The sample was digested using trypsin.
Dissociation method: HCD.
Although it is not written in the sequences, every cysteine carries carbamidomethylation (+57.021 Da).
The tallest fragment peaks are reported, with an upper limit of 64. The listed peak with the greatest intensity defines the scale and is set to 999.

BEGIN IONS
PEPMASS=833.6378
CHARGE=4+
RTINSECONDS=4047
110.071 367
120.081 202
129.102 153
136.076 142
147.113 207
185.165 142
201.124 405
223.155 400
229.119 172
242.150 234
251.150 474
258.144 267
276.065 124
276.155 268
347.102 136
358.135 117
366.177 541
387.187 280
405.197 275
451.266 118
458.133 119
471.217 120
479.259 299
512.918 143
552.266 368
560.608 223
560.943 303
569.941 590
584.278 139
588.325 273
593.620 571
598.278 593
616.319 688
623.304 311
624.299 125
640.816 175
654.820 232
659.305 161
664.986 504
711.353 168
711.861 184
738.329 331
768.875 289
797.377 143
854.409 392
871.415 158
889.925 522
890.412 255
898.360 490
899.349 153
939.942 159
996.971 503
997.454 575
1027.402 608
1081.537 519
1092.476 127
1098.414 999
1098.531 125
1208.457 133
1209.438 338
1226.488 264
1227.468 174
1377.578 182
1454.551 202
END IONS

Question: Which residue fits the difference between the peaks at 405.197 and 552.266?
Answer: Delta = 147.069; match: phenylalanine (F) (residue mass 147.068).

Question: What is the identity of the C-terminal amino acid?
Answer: K (lysine).

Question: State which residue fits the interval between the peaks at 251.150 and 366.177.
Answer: Gap of 115.027 observed, consistent with residue mass 115.027 for aspartate (D).

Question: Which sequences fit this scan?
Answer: HIDIHPEN(+0.98)THILDGNAVDLQAECDAFEEK [secure, 99%]

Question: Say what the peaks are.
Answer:
110.071: imm(H)
120.081: imm(F)
129.102: y1-H2O
147.113: y1
201.124: int(ID-CO)
223.155: a2
229.119: int(ID)
242.150: int(LQ)
251.150: b2
258.144: y2-H2O
276.065: int(CD)
276.155: y2
347.102: int(CDA)
358.135: int(DGNA)
366.177: b3
387.187: y3-H2O
405.197: y3
451.266: a4
479.259: b4
512.918: b13+++
552.266: y4
569.941: b15+++
588.325: a5
593.620: b16+++
598.278: b10++
616.319: b5
623.304: y5
654.820: b11++
664.986: b18+++
738.329: y6
768.875: b13++
854.409: b15++
889.925: b16++
898.360: y7
996.971: b18++
1027.402: y8
1226.488: y10

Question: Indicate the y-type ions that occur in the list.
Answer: y1, y2, y3, y4, y5, y6, y7, y8 and y10.

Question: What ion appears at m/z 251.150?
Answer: Assignment for m/z 251.150: b2, i.e. the first 2 residues (HI), charge 1+.

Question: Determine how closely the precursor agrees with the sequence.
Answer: The m/z calculates to 833.6348, so the error is +3.7 ppm.